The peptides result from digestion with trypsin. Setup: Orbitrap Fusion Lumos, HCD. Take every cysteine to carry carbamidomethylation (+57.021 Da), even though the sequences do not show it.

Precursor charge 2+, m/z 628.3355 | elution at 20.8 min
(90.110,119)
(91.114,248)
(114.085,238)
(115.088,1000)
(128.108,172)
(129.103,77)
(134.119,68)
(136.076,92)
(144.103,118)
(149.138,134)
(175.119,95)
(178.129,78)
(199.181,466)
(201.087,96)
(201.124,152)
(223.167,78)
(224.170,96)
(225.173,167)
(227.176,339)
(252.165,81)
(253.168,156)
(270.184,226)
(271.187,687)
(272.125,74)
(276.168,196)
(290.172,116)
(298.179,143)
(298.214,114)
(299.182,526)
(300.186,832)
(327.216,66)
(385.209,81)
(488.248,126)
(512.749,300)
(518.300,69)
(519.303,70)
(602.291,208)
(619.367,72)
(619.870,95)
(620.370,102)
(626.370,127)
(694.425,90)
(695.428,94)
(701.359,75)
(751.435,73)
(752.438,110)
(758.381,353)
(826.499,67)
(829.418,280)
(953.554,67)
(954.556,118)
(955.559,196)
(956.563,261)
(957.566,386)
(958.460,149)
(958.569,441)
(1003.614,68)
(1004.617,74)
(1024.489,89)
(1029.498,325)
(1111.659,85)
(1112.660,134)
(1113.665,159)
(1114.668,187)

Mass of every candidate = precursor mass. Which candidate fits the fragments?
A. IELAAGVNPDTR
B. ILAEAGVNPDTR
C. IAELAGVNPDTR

The answer is B, ILAEAGVNPDTR.

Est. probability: 99%
Identified fragments:
175.12	y1
199.18	a2
227.18	b2
272.13	int(AEA)
276.17	y2
298.21	b3
385.21	int(LAEA)
488.25	y4
602.29	y5
701.36	y6
758.38	y7
829.42	y8
958.46	y9
1029.50	y10